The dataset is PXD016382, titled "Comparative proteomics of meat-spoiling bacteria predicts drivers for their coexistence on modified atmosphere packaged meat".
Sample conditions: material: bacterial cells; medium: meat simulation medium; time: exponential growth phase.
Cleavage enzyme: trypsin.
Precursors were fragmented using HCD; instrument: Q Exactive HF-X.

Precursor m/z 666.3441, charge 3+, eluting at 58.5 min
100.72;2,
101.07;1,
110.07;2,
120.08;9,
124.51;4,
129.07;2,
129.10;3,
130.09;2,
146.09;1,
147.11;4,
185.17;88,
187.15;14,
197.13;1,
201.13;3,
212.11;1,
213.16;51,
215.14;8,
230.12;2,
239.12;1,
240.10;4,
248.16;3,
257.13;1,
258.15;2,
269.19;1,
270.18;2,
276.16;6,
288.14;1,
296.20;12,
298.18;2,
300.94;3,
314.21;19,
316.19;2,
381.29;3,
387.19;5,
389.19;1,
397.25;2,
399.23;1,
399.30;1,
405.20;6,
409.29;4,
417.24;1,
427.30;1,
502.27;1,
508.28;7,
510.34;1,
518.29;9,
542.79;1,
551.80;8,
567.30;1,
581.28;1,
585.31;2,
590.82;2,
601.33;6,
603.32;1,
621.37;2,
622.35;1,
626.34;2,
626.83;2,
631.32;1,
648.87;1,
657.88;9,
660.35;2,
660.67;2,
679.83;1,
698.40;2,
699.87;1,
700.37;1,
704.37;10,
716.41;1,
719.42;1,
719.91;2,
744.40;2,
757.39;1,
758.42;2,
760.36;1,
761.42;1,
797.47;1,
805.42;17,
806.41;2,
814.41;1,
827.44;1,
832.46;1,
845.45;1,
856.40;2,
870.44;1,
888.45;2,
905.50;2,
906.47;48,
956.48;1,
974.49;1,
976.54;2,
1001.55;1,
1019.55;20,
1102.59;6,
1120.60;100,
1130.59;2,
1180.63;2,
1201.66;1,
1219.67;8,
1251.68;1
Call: QQLNDFAGFAFHLPYTK (confidence 90%)
Modified residues: none
Elemental formula: C95H133N23O25
Theoretical neutral mass: 1995.9843 Da
Neutral mass: 1996.010 Da
Fragment assignments: y1 (147.11), y2 (248.16), y4 (508.28), y5 (621.37), y7 (905.50), y8 (976.54), y10 (1180.63), y10^2 (590.82), y11 (1251.68), y11^2 (626.34), y12^2 (699.87), y13^2 (757.39), y14^2 (814.41), b2 (257.13), y1-H2O (129.10), y1-NH3 (130.09), b2-H2O (239.12), b2-NH3 (240.10), b5-H2O (581.28), b8-H2O (856.40), b12-H2O^2 (679.83), a1 (101.07), precursor-H2O^3 (660.35), precursor-NH3^3 (660.67), imm(H) (110.07), imm(F) (120.08), y11^2 iso1 (626.83), y12^2 iso1 (700.37)
Likely also present: IVTLTTWLEEK/2 at m/z 666.88, with b2 (213.16), y2 (276.16), b3 (314.21), y3 (405.20), b4 (427.30), y4 (518.29), y5 (704.37), y6 (805.42), y7 (906.47), y8 (1019.55), y9 (1120.60), y10 (1219.67)